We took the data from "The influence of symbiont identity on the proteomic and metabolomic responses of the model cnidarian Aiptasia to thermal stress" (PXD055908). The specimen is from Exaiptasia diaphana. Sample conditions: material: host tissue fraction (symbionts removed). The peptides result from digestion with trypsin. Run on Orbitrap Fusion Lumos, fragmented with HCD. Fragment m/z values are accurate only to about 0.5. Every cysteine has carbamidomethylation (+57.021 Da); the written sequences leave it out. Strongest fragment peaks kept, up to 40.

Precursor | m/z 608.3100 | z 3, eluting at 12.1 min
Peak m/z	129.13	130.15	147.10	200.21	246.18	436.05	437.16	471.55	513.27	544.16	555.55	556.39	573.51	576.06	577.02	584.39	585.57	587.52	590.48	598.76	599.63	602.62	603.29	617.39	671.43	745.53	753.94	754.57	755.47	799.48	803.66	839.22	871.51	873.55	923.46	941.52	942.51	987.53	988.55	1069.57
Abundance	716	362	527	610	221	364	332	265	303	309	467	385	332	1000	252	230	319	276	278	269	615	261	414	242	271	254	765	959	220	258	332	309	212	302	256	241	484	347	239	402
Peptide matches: {"REQVASQAAQHNADVAK": "99%"}
Mods: none
Chemical formula: C74H123N27O27
Error: -0.0 ppm
Intensity explained: 40%
Bond coverage: 10 of 16
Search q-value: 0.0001
Measured neutral mass: 1821.908 Da
Residues the ladder does not order: R1-A5, N12-D14
Peak annotations: 129.13 a1 or y1-H2O, 147.10 y1, 200.21 y2-H2O, 436.05 b8 2+, 471.55 b9 2+, 584.39 b5, 602.62 precursor-H2O 3+, 617.39 y6, 671.43 b6, 753.94 b14 2+, 799.48 b7, 803.66 b15 2+, 839.22 b16 2+, 923.46 b9-H2O, 941.52 b9, 1069.57 b10